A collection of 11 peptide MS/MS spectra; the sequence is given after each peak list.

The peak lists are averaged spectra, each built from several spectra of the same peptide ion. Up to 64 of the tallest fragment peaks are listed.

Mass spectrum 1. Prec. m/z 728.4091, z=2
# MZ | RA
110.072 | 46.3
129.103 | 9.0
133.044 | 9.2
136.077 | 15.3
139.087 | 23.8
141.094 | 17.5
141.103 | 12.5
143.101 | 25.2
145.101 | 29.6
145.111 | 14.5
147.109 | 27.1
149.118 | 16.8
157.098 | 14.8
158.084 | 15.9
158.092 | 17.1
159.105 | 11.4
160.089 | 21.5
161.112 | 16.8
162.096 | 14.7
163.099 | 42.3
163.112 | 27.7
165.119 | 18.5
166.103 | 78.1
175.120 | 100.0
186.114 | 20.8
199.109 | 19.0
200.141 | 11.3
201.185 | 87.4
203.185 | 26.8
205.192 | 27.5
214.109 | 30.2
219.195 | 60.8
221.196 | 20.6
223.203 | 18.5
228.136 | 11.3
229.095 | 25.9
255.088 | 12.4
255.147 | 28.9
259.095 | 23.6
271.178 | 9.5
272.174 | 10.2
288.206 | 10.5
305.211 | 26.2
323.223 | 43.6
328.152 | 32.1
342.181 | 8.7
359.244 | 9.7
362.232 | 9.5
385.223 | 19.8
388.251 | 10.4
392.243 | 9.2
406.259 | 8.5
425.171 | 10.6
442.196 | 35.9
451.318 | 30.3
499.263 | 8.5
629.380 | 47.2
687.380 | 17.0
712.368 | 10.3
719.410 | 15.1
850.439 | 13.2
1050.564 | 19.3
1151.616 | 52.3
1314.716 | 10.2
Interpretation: (+304.21)-TSLYLASGSPR
Assignment confidence: firm
Lower-ranked matches: none in contention
Modifications: an iTRAQ 8-plex tag on the N-terminus; Matched intensity: 18%; Protein's organism: Escherichia coli
Peak labels: {"y1": 175.12, "y2": 272.17, "y7": 687.38, "y8": 850.44, "y10": 1050.56, "b1": 406.26, "y1-NH3": 158.09, "y2-NH3": 255.15, "y3-NH3": 342.18, "precursor-H2O²⁺": 719.41, "Imm-Y": 136.08, "cleaved tag": 305.21}

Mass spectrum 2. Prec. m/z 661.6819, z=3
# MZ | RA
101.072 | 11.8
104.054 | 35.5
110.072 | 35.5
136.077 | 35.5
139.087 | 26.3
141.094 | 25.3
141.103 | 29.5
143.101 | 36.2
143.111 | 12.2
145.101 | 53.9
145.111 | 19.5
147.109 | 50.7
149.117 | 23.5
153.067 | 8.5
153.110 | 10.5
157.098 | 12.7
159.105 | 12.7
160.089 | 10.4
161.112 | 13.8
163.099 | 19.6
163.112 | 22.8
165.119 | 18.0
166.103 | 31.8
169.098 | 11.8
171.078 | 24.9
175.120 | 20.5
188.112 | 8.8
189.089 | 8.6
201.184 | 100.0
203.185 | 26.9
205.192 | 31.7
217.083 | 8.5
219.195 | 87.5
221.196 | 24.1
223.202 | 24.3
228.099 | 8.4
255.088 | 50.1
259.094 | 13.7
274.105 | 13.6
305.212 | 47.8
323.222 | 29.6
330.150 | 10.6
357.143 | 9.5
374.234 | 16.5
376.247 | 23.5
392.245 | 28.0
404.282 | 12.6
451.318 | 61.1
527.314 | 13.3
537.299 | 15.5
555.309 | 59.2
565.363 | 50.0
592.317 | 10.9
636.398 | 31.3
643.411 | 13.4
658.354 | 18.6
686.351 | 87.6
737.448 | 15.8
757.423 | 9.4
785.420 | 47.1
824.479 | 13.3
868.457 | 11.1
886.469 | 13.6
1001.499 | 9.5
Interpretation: (+304.21)-SYMVTN(+0.98)GTSTANK(+304.21)
Assignment confidence: firm
Lower-ranked matches: none in contention
Modifications: an iTRAQ 8-plex tag on the N-terminus, deamidation on N6 and an iTRAQ 8-plex tag on K13; Matched intensity: 37%; Protein's organism: Escherichia coli
Peak labels: {"y1": 451.32, "y2": 565.36, "y3": 636.40, "y4": 737.45, "y5": 824.48, "b1": 392.25, "b2": 555.31, "b3": 686.35, "b4": 785.42, "b5": 886.47, "b6": 1001.50, "b2-H2O": 537.30, "b5-H2O": 868.46, "a2": 527.31, "a3": 658.35, "a4": 757.42, "int TN(+0.98)G": 274.11, "Imm-M": 104.05, "Imm-Y": 136.08, "cleaved tag": 305.21}

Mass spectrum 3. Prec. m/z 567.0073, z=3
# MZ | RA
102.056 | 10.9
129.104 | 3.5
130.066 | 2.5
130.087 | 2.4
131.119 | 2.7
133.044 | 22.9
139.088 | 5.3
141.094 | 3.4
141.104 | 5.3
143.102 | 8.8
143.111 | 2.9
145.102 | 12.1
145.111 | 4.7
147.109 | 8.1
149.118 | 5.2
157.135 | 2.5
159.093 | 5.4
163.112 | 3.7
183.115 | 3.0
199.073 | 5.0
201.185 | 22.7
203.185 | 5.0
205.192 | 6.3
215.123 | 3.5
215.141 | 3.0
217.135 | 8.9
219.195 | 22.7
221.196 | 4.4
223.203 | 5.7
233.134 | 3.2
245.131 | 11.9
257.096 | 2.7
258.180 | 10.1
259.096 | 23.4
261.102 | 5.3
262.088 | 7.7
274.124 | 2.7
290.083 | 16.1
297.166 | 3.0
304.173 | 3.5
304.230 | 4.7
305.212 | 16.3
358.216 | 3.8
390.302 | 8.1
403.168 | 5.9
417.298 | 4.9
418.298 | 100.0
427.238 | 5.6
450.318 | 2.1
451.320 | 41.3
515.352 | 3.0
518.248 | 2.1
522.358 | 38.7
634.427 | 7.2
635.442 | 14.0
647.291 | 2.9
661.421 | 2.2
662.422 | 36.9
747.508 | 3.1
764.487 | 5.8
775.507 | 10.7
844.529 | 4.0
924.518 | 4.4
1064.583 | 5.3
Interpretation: (+304.21)-LPFIC(+57.02)ELAK(+304.21)
Assignment confidence: firm
Lower-ranked matches: none in contention
Modifications: an iTRAQ 8-plex tag on the N-terminus, carbamidomethylation on C5 and an iTRAQ 8-plex tag on K9; Matched intensity: 63%; Protein's organism: Escherichia coli
Peak labels: {"y1": 451.32, "y2": 522.36, "y3": 635.44, "y4": 764.49, "y5": 924.52, "b1": 418.30, "b2": 515.35, "b3": 662.42, "b4": 775.51, "b6": 1064.58, "a1": 390.30, "a3": 634.43, "a4": 747.51, "int PF-CO": 217.14, "int PF": 245.13, "int C(+57.02)E-CO": 262.09, "int IC(+57.02)": 274.12, "int C(+57.02)E": 290.08, "int PFI": 358.22, "int IC(+57.02)E": 403.17, "int PFIC(+57.02)": 518.25, "int PFIC(+57.02)E": 647.29, "Imm-E": 102.06, "Imm-C(cam)": 133.04, "cleaved tag": 305.21}

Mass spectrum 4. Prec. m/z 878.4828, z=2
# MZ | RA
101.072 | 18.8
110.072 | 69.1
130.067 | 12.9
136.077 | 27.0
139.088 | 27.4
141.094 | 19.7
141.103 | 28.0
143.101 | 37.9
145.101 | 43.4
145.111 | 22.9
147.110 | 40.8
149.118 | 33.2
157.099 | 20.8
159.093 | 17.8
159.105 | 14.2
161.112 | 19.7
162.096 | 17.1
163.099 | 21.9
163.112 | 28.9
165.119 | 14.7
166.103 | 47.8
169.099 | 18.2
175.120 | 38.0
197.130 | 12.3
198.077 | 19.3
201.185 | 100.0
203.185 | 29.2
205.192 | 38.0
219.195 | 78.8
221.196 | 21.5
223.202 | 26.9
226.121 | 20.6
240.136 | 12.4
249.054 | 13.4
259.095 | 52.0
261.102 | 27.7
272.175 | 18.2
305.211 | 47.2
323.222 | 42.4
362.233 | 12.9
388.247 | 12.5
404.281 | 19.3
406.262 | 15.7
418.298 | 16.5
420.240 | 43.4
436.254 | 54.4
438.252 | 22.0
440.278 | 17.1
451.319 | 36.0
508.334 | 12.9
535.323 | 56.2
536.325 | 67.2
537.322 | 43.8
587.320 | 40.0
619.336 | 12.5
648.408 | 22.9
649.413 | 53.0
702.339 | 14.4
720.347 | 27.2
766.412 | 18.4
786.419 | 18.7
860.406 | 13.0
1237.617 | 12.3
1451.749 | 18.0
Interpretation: (+304.21)-TIGFFIAN(+0.98)EVSPR
Assignment confidence: good
Lower-ranked matches: none in contention
Modifications: an iTRAQ 8-plex tag on the N-terminus and deamidation on N8; Matched intensity: 11%; Protein's organism: Escherichia coli
Peak labels: {"y1": 175.12, "y2": 272.18, "y5": 587.32, "y6": 702.34, "y11": 1237.62, "y11²⁺": 619.34, "b1": 406.26, "y4-H2O": 440.28, "cleaved tag": 305.21}

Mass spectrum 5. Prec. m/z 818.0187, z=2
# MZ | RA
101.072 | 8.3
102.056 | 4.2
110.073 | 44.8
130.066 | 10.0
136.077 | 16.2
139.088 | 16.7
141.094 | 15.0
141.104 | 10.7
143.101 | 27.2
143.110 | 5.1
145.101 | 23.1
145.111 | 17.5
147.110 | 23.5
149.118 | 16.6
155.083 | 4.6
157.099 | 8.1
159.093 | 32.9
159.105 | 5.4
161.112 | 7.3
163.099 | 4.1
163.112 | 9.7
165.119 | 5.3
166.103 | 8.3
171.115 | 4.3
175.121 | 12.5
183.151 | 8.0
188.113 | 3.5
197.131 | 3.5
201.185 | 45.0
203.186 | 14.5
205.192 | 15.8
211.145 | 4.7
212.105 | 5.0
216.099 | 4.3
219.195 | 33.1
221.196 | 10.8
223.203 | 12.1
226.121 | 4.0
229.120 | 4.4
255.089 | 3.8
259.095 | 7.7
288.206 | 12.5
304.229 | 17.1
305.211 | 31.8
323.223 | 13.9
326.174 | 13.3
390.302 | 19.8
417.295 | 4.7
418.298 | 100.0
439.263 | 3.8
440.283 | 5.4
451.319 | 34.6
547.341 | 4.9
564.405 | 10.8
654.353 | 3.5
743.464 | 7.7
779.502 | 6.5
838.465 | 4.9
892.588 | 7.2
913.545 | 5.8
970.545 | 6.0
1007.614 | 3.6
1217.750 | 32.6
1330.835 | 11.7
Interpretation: (+304.21)-LPIDLSQLK(+304.21)
Assignment confidence: firm
Lower-ranked matches: none in contention
Modifications: an iTRAQ 8-plex tag on the N-terminus and an iTRAQ 8-plex tag on K9; Matched intensity: 32%; Protein's organism: Escherichia coli
Peak labels: {"y1": 451.32, "y2": 564.41, "y4": 779.50, "y5": 892.59, "y6": 1007.61, "y8": 1217.75, "b1": 418.30, "b4": 743.46, "a1": 390.30, "int PID": 326.17, "int PIDL": 439.26, "int PIDLSQ": 654.35, "Imm-Q": 101.07, "cleaved tag": 305.21}

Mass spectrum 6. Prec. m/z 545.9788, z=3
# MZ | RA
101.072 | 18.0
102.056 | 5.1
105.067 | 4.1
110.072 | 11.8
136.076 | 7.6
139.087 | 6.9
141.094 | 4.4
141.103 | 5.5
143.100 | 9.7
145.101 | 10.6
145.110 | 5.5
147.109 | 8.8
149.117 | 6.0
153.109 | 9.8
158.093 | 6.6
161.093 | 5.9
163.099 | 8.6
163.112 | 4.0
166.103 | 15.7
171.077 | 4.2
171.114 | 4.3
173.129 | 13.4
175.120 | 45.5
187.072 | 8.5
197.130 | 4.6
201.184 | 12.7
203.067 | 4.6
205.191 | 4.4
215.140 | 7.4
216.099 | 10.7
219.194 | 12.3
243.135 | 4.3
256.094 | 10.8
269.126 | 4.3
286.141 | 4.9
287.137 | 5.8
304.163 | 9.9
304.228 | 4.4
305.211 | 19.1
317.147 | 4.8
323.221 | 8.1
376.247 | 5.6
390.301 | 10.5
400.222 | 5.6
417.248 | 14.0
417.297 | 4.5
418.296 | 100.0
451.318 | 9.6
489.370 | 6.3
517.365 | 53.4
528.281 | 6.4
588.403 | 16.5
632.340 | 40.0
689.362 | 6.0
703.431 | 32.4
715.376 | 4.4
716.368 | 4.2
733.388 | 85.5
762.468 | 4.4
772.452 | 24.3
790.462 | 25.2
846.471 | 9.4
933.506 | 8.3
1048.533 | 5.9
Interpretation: (+304.21)-LVADSITSQLER
Assignment confidence: firm
Lower-ranked matches: none in contention
Modifications: an iTRAQ 8-plex tag on the N-terminus; Matched intensity: 73%; Protein's organism: Escherichia coli
Peak labels: {"y1": 175.12, "y2": 304.16, "y3": 417.25, "y5": 632.34, "y6": 733.39, "y7": 846.47, "y8": 933.51, "y9": 1048.53, "b1": 418.30, "b2": 517.37, "b3": 588.40, "b4": 703.43, "b5": 790.46, "y1-NH3": 158.09, "y2-NH3": 287.14, "y3-NH3": 400.22, "y4-NH3": 528.28, "y6-H2O": 715.38, "b5-H2O": 772.45, "a1": 390.30, "a2": 489.37, "a5": 762.47, "int VA": 171.11, "int AD": 187.07, "int IT-H2O": 197.13, "int DS": 203.07, "int IT": 215.14, "int SQ": 216.10, "int LE": 243.14, "int VAD": 286.14, "int TSQ": 317.15, "Imm-Q": 101.07, "Imm-E": 102.06, "cleaved tag": 305.21}

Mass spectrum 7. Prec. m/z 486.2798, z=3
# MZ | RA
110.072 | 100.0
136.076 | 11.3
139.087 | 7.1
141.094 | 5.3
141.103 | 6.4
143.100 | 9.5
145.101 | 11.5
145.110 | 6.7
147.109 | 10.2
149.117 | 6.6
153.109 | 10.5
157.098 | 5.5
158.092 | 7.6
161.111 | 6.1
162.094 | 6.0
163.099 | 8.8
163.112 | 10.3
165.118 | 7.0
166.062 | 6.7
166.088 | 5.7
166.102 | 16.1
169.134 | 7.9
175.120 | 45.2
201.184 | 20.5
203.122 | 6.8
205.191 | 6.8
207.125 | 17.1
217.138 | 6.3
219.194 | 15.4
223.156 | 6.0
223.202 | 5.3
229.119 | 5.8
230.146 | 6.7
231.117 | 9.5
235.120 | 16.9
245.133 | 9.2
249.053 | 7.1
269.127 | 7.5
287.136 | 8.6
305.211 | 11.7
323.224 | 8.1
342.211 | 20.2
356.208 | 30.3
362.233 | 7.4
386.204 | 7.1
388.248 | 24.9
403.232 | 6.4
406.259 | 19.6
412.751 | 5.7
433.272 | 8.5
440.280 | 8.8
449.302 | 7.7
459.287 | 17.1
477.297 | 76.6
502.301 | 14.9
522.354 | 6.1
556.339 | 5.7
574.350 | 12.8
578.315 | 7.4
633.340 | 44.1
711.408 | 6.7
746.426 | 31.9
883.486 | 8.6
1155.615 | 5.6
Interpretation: (+304.21)-TAPHIMVVER
Assignment confidence: firm
Lower-ranked matches: none in contention
Modifications: an iTRAQ 8-plex tag on the N-terminus; Matched intensity: 62%; Protein's organism: Escherichia coli
Peak labels: {"y1": 175.12, "y3": 403.23, "y4": 502.30, "y5": 633.34, "y6": 746.43, "y7": 883.49, "b1": 406.26, "b2": 477.30, "b3": 574.35, "b4": 711.41, "b4²⁺": 356.21, "b5²⁺": 412.75, "y1-NH3": 158.09, "y2-NH3": 287.14, "y3-NH3": 386.20, "b2-H2O": 459.29, "b3-H2O": 556.34, "a2": 449.30, "int MV-CO": 203.12, "int PH-CO": 207.13, "int IM-CO": 217.14, "int VE": 229.12, "int MV": 231.12, "int PH": 235.12, "int IM": 245.13, "int PHIMV": 578.32, "Imm-H": 110.07, "cleaved tag": 305.21}

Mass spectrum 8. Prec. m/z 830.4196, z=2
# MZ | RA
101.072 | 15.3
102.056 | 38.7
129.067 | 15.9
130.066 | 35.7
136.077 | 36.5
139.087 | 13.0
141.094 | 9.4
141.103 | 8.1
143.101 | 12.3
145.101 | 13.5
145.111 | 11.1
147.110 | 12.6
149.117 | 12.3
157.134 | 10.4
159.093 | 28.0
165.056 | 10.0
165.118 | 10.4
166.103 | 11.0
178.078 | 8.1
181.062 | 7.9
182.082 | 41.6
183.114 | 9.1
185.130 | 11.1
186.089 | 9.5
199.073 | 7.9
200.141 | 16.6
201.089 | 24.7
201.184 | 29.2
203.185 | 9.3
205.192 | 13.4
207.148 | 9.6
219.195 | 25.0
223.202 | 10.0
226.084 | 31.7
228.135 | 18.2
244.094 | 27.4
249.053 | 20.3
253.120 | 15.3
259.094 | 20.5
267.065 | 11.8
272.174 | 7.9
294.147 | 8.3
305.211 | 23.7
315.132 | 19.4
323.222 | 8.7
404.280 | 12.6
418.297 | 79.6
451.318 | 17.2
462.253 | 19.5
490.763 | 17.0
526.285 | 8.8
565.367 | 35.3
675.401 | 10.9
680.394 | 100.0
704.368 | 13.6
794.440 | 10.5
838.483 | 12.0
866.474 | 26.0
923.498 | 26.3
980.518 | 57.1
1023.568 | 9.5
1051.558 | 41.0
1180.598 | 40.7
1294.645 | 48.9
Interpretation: (+304.21)-LFDWGGAENLAY
Assignment confidence: firm
Lower-ranked matches: none in contention
Modifications: an iTRAQ 8-plex tag on the N-terminus; Matched intensity: 64%; Protein's organism: Escherichia coli
Peak labels: {"y1": 182.08, "y2": 253.12, "b1": 418.30, "b2": 565.37, "b3": 680.39, "b4": 866.47, "b5": 923.50, "b6": 980.52, "b7": 1051.56, "b8": 1180.60, "b9": 1294.65, "a4": 838.48, "a7": 1023.57, "int GA-CO": 101.07, "int GA": 129.07, "int LA-CO": 157.13, "int LA": 185.13, "int GGA": 186.09, "int NL-CO": 200.14, "int AE": 201.09, "int EN-H2O": 226.08, "int NL": 228.14, "int EN": 244.09, "int AEN": 315.13, "Imm-E": 102.06, "Imm-Y": 136.08, "Imm-W": 159.09, "cleaved tag": 305.21}

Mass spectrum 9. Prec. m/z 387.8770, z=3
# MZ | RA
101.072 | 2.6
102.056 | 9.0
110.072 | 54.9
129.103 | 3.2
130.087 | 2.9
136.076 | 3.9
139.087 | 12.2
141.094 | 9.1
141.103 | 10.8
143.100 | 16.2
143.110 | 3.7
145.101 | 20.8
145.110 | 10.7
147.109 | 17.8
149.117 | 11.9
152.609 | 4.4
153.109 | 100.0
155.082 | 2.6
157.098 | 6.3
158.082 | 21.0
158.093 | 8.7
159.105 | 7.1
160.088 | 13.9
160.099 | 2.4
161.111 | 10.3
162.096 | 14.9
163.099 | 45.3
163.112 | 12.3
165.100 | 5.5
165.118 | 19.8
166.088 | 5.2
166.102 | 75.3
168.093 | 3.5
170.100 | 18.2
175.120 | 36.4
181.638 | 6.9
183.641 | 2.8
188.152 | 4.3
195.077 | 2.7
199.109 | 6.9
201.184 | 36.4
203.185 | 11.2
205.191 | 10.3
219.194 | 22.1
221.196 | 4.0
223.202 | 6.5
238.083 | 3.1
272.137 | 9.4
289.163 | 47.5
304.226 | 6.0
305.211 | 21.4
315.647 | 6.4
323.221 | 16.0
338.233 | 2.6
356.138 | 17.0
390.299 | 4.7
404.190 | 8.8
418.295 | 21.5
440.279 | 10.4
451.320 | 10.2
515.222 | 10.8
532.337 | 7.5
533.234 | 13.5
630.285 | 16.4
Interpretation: (+304.21)-LNPEDNR
Assignment confidence: firm
Lower-ranked matches: none in contention
Modifications: an iTRAQ 8-plex tag on the N-terminus; Matched intensity: 23%; Protein's organism: Escherichia coli
Peak labels: {"y1": 175.12, "y2": 289.16, "y3": 404.19, "y4": 533.23, "y5": 630.29, "y5²⁺": 315.65, "b1": 418.30, "b2": 532.34, "y1-NH3": 158.09, "y2-NH3": 272.14, "y4-H2O": 515.22, "a1": 390.30, "Imm-E": 102.06, "cleaved tag": 305.21}

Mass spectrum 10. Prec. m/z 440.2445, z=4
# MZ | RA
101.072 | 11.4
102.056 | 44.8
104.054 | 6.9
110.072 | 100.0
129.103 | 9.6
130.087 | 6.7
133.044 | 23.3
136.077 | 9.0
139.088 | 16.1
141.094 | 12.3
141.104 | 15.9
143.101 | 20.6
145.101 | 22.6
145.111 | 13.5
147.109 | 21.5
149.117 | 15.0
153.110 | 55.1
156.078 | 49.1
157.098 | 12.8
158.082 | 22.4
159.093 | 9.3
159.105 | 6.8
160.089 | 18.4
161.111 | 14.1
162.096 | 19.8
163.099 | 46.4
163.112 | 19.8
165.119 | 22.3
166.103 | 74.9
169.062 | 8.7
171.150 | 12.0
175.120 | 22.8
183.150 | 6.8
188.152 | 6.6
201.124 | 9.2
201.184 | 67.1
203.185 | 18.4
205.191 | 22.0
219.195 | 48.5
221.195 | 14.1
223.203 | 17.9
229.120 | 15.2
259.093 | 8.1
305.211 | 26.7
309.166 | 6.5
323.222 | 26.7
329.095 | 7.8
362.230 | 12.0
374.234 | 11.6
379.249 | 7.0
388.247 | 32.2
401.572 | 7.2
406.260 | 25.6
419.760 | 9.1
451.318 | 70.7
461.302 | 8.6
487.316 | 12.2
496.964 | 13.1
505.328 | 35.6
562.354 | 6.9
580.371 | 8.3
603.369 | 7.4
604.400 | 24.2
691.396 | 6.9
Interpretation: (+304.21)-TVVVEGC(+57.02)EEK(+304.21)
Assignment confidence: good
Lower-ranked matches: none in contention
Modifications: an iTRAQ 8-plex tag on the N-terminus, carbamidomethylation on C7 and an iTRAQ 8-plex tag on K10; Matched intensity: 20%; Protein's organism: Escherichia coli
Peak labels: {"y1": 451.32, "b1": 406.26, "b2": 505.33, "b3": 604.40, "y2-H2O": 562.35, "y3-H2O": 691.40, "b2-H2O": 487.32, "Imm-E": 102.06, "Imm-C(cam)": 133.04, "cleaved tag": 305.21}

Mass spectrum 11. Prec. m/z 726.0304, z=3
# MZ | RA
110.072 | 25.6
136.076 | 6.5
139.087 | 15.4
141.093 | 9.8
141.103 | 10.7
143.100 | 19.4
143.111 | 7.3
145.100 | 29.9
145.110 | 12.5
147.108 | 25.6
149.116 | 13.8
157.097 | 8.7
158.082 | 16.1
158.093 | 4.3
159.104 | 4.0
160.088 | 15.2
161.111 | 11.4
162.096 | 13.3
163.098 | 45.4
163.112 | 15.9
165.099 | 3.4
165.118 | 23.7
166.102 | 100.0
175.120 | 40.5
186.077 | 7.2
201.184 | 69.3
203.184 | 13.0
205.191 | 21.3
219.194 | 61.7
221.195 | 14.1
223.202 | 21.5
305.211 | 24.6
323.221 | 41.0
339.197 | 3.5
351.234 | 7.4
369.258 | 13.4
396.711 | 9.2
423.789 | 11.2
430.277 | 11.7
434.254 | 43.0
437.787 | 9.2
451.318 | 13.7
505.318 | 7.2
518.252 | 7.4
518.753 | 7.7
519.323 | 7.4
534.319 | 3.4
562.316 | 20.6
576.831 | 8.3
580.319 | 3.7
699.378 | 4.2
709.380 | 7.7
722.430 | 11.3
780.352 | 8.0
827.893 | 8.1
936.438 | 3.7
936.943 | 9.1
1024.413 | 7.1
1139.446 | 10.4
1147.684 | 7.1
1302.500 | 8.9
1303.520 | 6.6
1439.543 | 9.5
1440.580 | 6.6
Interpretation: (+304.21)-K(+304.21)HYDEDEEFAER
Assignment confidence: firm
Lower-ranked matches: none in contention
Modifications: an iTRAQ 8-plex tag on the N-terminus and an iTRAQ 8-plex tag on K1; Matched intensity: 20%; Protein's organism: Escherichia coli
Peak labels: {"y1": 175.12, "y6": 780.35, "y8": 1024.41, "y9": 1139.45, "y10": 1302.50, "y11": 1439.54, "b1²⁺": 369.26, "b2²⁺": 437.79, "b3²⁺": 519.32, "b4²⁺": 576.83, "b8²⁺": 827.89, "b10²⁺": 936.94, "y1-NH3": 158.09, "Imm-H": 110.07, "Imm-Y": 136.08, "cleaved tag": 305.21, "y10 13C": 1303.52}

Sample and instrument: The sample was obtained from Escherichia coli. Fragmentation was done with HCD.